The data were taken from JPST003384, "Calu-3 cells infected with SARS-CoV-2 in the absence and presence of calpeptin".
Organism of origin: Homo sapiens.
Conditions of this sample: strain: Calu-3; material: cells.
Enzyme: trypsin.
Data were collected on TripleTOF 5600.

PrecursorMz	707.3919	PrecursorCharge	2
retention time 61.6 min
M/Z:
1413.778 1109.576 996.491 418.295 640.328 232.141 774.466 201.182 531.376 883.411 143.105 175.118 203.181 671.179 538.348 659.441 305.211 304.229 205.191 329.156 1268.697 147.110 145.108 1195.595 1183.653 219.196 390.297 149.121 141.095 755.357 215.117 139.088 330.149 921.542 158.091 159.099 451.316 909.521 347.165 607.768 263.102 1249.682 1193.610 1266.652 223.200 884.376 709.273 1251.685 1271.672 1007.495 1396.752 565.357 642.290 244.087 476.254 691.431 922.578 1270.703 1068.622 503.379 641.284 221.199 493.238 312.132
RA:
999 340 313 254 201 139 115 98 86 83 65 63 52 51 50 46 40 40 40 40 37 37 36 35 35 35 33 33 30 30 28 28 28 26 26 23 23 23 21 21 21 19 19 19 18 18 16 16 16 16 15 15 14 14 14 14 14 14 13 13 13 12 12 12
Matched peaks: y1 +R (175.118); y2 +G (232.141); y5 +FFN (640.328); y6 +D (755.357); y7 +Q (883.411); y8 +L (996.491); b1 +(itraq8)-L (418.295); b2 +L (531.376); b3 +Q (659.441); b4 +D (774.466); b5 +F (921.542); b6 +F (1068.622); y1-NH3 (158.091); y2-NH3 (215.117); y3-NH3 (329.156); a1 (390.297); a2 (503.379); p (1413.778); intact tag (305.211)
Rank 1: (itraq8)-LLQDFFNGR [99%]
Modified residues: an iTRAQ 8-plex tag on the N-terminus
Calculated mass: 1412.7719 Da
Precursor error: -1.9 ppm
Explained intensity: 63%
Bond coverage: 8 of 8
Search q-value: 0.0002
Source protein: Heat shock 70 kDa protein 1A (HSPA1A, P0DMV8)
Position in protein: 349-357
Organism: Homo sapiens
Residues the ladder does not order: none